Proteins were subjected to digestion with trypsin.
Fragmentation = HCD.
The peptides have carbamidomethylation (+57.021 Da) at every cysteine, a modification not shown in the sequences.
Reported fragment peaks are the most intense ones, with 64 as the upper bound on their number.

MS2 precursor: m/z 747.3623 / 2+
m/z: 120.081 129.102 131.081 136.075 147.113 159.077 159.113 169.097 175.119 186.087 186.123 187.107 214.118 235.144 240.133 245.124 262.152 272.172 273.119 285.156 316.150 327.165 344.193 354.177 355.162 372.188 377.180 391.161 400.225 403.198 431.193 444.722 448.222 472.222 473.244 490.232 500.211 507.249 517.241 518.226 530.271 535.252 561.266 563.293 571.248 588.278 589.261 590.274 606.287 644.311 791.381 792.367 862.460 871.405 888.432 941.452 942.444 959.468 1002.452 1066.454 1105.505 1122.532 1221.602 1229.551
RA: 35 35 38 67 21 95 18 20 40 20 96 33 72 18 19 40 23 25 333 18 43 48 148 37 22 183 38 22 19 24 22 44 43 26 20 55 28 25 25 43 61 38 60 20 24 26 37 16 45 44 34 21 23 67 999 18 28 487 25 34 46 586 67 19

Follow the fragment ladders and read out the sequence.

The neutral mass is 1492.710 Da for the 2+ precursor at m/z 747.3623.

Reading the y ions from the C-terminus, with water plus a proton (19.018) as the start:
y1 175.119: +156.101 = R
y2 262.152: +87.033 = S
y4 473.244: +211.092 = a mass that would fit N + P
y5 530.271: +57.027 = G
y6 644.311: +114.040 = N
y7 791.381: +147.070 = F
y8 888.432: +97.051 = P
y9 959.468: +71.036 = A
y10 1122.532: +163.064 = Y
y11 1221.602: +99.070 = V
Spacing between the final y ion and MH+: 272.12 = a stretch of undetermined residues

b ladder as read from the N-terminus, with a proton (1.007) as the base:
b2 159.077: +158.070 = a mass that would fit A + S, or G + T
b3 273.119: +114.042 = N
b4 372.188: +99.069 = V
b5 535.252: +163.064 = Y
b6 606.287: +71.035 = A

Partial sequence: {158.070}NVYAPFNG{211.092}SR.

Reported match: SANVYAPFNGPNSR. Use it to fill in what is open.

158.070 = SA (calculated 158.069)
211.092 = PN (calculated 211.096)
Its calculated mass is 1492.706 Da, and the precursor gives 1492.710.

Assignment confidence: near certain, 99%
Fragment assignments:
- 120.08: F immonium
- 131.08: a2
- 136.08: Y immonium
- 159.08: b2
- 169.10: int. AP
- 175.12: y1
- 186.09: int. AN
- 186.12: int. NV-CO
- 214.12: int. NV
- 245.12: a3
- 262.15: y2
- 273.12: b3
- 285.16: int. ANV
- 344.19: a4
- 354.18: b4-H2O
- 355.16: b4-NH3
- 372.19: b4
- 377.18: int. NVY
- 444.72: y8++
- 448.22: int. ANVY
- 473.24: y4
- 517.24: b5-H2O
- 518.23: b5-NH3
- 530.27: y5
- 535.25: b5
- 588.28: b6-H2O
- 589.26: b6-NH3
- 606.29: b6
- 644.31: y6
- 791.38: y7
- 871.41: y8-NH3
- 888.43: y8
- 941.45: y9-H2O
- 942.44: y9-NH3
- 959.47: y9
- 1105.51: y10-NH3
- 1122.53: y10
- 1221.60: y11